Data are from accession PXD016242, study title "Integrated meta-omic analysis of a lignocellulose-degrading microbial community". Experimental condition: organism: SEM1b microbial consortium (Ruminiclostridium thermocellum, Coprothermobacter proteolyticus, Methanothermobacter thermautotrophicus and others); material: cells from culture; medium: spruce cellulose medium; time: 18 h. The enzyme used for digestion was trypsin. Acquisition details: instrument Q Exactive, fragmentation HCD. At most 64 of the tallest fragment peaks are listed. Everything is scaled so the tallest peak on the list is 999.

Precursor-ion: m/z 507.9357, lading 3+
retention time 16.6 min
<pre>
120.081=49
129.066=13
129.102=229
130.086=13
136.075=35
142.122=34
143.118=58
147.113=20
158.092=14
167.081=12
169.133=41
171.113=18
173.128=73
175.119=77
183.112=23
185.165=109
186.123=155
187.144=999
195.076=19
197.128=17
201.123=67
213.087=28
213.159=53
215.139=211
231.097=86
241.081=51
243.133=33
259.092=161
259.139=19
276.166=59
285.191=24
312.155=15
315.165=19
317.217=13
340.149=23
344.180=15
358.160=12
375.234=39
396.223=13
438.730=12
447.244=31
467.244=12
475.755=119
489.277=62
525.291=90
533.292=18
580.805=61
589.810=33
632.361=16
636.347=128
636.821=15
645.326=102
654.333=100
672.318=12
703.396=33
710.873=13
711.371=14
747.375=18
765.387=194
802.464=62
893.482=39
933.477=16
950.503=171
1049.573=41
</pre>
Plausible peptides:
#1 TLEEVGKEFNVTR | 99%
Monoisotopic mass: 1520.7835 Da | Mass error: +1.2 ppm | Observed mass: 1520.785 Da | Stretches of unproven order: none
Assignments: 120.081: imm. F | 158.092: y1-17 | 173.128: internal VT-28 | 175.119: y1 | 183.112: internal VT-18 | 186.123: internal GK | 187.144: a2 | 197.128: b2-18 | 201.123: internal VT | 215.139: b2 | 231.097: internal EE-28 | 241.081: internal EE-18 | 243.133: internal LE | 259.092: internal EE | 259.139: y2-17 | 276.166: y2 | 285.191: internal VGK | 315.165: internal GKE | 340.149: internal EEV-18 | 344.180: b3 | 358.160: internal EEV | 375.234: y3 | 438.730: y7-17^2+ | 447.244: y7^2+ | 467.244: y8-17^2+ | 475.755: y8^2+ | 489.277: y4 | 525.291: y9^2+ | 580.805: y10-18^2+ | 589.810: y10^2+ | 636.347: y5 | 645.326: y11-18^2+ | 654.333: y11^2+ | 710.873: y12^2+ | 711.371: y12^2+ M+1 | 747.375: y6-18 | 765.387: y6 | 893.482: y7 | 933.477: y8-17 | 950.503: y8 | 1049.573: y9
Likely co-fragmented peptide: VIVAVSEGIK (2+, m/z 507.81): 147.113: y1 | 213.159: b2 | 317.217: y3 | 533.292: y5 | 632.361: y6 | 703.396: y7 | 802.464: y8